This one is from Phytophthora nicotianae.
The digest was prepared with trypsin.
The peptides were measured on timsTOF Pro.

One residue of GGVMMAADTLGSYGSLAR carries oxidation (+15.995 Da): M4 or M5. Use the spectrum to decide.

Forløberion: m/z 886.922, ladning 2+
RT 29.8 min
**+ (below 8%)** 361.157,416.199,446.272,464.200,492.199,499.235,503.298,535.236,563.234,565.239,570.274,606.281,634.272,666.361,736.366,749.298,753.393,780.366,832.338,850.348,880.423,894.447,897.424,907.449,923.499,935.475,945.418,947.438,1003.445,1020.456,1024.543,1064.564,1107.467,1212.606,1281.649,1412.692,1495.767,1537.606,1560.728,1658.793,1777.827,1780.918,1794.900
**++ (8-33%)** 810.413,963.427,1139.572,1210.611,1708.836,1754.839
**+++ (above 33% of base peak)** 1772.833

The modification is on M4: GGVM(ox)MAADTLGSYGSLAR. What is seen for b4 at 361.157 and y14 at 1412.692 fits M4 and does not fit M5.

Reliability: 98%
Fragment assignments: [(446.272, "y4"), (503.298, "y5"), (666.361, "y6"), (753.393, "y7"), (810.413, "y8"), (923.499, "y9"), (1024.543, "y10"), (1139.572, "y11"), (1210.611, "y12"), (1281.649, "y13"), (1412.692, "y14"), (780.366, "y15++"), (1658.793, "y16"), (361.157, "b4"), (492.199, "b5"), (563.234, "b6"), (634.272, "b7"), (749.298, "b8"), (850.348, "b9"), (963.427, "b10"), (1020.456, "b11"), (736.366, "y7-NH3"), (499.235, "b6-CH4SO"), (570.274, "b7-CH4SO"), (832.338, "b9-H2O"), (945.418, "b10-H2O"), (464.200, "a5"), (535.236, "a6"), (606.281, "a7"), (1772.833, "precursor")]